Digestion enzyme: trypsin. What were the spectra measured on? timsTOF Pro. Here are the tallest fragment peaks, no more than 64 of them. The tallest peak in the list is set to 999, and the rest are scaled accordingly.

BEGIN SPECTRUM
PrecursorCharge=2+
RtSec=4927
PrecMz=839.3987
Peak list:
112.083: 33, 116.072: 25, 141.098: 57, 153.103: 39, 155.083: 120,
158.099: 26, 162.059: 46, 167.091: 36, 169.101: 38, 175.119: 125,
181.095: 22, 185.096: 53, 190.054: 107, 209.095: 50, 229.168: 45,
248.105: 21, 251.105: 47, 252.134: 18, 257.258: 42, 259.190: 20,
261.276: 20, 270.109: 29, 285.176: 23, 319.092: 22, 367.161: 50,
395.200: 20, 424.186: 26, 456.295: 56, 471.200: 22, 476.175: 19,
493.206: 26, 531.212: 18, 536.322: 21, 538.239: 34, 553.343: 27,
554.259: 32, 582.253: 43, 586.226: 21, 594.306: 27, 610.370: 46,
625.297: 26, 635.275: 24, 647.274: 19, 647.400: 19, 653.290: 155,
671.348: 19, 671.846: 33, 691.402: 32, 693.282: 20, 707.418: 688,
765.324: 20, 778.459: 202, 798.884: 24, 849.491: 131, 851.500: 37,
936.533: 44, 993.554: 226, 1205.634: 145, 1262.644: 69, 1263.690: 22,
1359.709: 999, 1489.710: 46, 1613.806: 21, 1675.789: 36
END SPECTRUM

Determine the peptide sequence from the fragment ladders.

Precursor (2+) at m/z 839.3987: neutral mass 1676.783 Da.

y ions, from the C-terminus, starting at water plus a proton (19.018):
y1 175.119: +156.101 = R
y(n) 456.295: +281.176 = unidentified residues
y(n) 553.343: +97.048 = P
y(n) 610.370: +57.027 = G
y(n) 707.418: +97.048 = P
y(n) 778.459: +71.041 = A
y(n) 849.491: +71.032 = A
y(n) 936.533: +87.042 = S
y(n) 993.554: +57.021 = G
y(n) 1205.634: +212.080 = maybe D + P; order not shown
y(n) 1262.644: +57.010 = G
y(n) 1359.709: +97.065 = P
Subtract the last y ion from the whole peptide (MH+): 318.08 = unidentified residues

Reading from the N-terminal end, the b series starts at a proton (1.007):
b1 190.054: +189.047 = M(+15.99) with the terminal +42.01
b2 319.092: +129.038 = E

From these steps alone: [+42.0106]-M[+15.9949]EPG[212.080 Da]GSAAPGP[281.176 Da]R.

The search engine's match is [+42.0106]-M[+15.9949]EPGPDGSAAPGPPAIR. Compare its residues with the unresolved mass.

PD accounts for the 212.080 gap (calc. 212.080).
PAI accounts for the 281.176 gap (calc. 281.174).
Its calculated mass is 1676.783 Da, and the precursor gives 1676.783.

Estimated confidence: firm, 99%
Peak labels: int. PG 155.083, a_1 162.059, y_1 175.119, b_1 190.054, int. PGP 252.134, int. GPD 270.109, b_2 319.092, int. PGPD 367.161, int. PGPDG 424.186, y_4 456.295, y_5-NH3 536.322, y_5 553.343, y_13-H2O++ 594.306, y_6 610.370, y_15-H2O++ 671.348, y_15-NH3++ 671.846, y_7 707.418, y_8 778.459, y_9 849.491, y_10 936.533, y_11 993.554, y_13 1205.634, y_14 1262.644, y_15 1359.709